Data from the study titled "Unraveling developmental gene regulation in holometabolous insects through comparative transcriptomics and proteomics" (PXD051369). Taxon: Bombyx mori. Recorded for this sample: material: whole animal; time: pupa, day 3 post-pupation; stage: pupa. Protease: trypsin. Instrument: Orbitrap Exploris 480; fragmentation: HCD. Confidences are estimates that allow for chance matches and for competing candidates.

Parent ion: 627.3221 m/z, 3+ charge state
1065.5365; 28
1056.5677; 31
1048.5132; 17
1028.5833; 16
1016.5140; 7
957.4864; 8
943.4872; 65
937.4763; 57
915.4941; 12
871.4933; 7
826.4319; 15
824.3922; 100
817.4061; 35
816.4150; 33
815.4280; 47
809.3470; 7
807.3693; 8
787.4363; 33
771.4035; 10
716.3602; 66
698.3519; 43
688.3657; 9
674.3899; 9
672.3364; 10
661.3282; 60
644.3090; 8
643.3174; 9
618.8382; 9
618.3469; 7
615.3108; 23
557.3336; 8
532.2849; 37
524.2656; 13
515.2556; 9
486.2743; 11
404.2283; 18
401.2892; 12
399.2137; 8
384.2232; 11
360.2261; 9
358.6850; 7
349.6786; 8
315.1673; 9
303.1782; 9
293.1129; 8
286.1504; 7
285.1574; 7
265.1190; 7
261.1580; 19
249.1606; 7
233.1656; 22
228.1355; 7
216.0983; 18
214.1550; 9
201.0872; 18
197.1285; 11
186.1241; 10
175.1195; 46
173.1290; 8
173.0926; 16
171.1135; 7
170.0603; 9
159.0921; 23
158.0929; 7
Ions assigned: 175.1195: y1, 303.1782: y2, 404.2283: y3, 532.2849: y4, 661.3282: y5, 824.3922: y6, 937.4763: y7, 1065.5365: y8, 615.3108: b5, 716.3602: b6, 358.6850: b6++, 815.4280: b7, 943.4872: b8, 1056.5677: b9, 158.0929: y1-NH3, 286.1504: y2-NH3, 515.2556: y4-NH3, 643.3174: y5-H2O, 807.3693: y6-NH3, 1048.5132: y8-NH3, 524.2656: y8-H2O++, 698.3519: b6-H2O, 349.6786: b6-H2O++, 399.2137: b7-H2O++, 688.3657: a6, 787.4363: a7, 915.4941: a8, 1028.5833: a9, 228.1355: int. VQ, 265.1190: int. YE-CO, 293.1129: int. YE
ID: SRLEETVQLYEQTQR (firm)
Modified residues: none | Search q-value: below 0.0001 | Protein match: Paramyosin (100174848, B3VTP0) | Organism: Bombyx mori | Precursor neutral mass: 1878.944 Da | Residues the ladder does not order: S1-E5